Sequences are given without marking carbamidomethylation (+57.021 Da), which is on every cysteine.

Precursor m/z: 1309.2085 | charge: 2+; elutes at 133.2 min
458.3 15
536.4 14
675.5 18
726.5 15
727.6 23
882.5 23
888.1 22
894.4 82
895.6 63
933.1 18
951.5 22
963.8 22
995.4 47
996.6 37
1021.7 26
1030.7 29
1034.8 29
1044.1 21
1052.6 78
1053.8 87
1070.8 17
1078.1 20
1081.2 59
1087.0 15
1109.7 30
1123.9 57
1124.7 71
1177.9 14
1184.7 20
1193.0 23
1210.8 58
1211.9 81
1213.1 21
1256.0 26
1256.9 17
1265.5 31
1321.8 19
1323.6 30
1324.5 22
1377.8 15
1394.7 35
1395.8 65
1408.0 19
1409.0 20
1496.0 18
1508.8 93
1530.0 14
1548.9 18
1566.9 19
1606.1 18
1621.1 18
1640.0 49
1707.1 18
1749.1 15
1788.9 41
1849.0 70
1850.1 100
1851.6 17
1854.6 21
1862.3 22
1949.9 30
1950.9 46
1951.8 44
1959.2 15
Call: DQLTPITPLMLALSAGTPAFRGYLA
How sure: good
PTMs: none
Calculated mass: 2616.3985 Da
Bonds covered: 11 of 24
Protein: Glutamate--cysteine ligase (gcs1, Q09768)
Location: 330-354
Order not shown by the fragments: D1-T4, P5-I6, P8-L11, P18-A19, F20-A25
Ion assignments:
y18 isotope	1850.1
y8	894.4
y10	1052.6
y18	1849.0
y12	1210.8
y11	1123.9
y9	995.4
y9 isotope	996.6
y14	1394.7
y19	1949.9
y13	1323.6
y13 isotope	1324.5
a9	951.5
b13 isotope	1409.0
b13	1408.0
b15-NH3	1548.9
b4	458.3
y6	726.5

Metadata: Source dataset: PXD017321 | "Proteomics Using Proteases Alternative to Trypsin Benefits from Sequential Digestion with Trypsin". Sample species: Schizosaccharomyces pombe OY26. Conditions of this sample: strain: oy26; material: whole cell lysate; extract: in-gel digest with AspN. The sample was digested using Asp-N. Acquisition details: instrument LTQ Orbitrap Elite, fragmentation CID. Low-resolution MS/MS; allow 0.5 m/z on fragment masses.